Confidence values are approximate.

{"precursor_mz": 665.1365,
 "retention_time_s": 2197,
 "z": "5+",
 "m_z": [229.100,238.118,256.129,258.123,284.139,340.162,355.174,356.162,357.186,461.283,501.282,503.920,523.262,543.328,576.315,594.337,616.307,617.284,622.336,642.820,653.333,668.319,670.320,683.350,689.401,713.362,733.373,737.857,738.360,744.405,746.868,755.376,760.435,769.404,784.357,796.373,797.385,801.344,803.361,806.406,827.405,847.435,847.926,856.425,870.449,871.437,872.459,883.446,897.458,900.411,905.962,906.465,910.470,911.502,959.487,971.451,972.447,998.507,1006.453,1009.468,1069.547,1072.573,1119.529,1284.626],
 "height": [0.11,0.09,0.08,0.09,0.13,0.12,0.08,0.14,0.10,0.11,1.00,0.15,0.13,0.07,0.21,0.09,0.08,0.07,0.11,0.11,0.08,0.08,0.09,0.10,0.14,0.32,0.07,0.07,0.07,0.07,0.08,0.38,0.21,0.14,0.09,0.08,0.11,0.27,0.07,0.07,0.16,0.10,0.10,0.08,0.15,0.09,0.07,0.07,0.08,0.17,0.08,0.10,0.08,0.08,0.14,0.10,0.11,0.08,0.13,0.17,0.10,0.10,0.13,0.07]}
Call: C(+57.02)LVEKGDVAFVKHQTVPQNTGGKNPDPWAK via the M+1 peak
How sure: 55%
Not ruled out: C(+57.02)LVEKGDVAFVKHQ(+0.98)TVPQNTGGKNPDPWAK (prob. 35%)
From protein: Serotransferrin (TF, P02787)
Annotated peaks for the first candidate: 258.123 is int(WA), 284.139 is int(PW), 340.162 is int(PQN), 355.174 is b3-H2O, 357.186 is y6++, 501.282 is y4, 503.920 is y14+++, 616.307 is y5, 642.820 is y12++, 670.320 is b6-NH3, 713.362 is y6, 733.373 is b13-H2O++, 746.868 is y14-NH3++, 755.376 is y14++, 784.357 is b7-H2O, 806.406 is b14++, 827.405 is y7, 847.926 is b15-H2O++, 883.446 is b8-H2O, 897.458 is b16-H2O++, 906.465 is b16++, 910.470 is y17-H2O++, 1069.547 is y10, 1119.529 is b10, 1284.626 is y12

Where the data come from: The specimen is from Homo sapiens. Sample conditions: strain: primary adipose-derived stem cells; medium: StemPro E8 serum- and albumin-free medium; time: 24 h preconditioning; method: nanoUPLC C18 reversed phase, Q Exactive Plus, positive mode, label-free. Proteins were proteolysed with trypsin. Frag. method: HCD.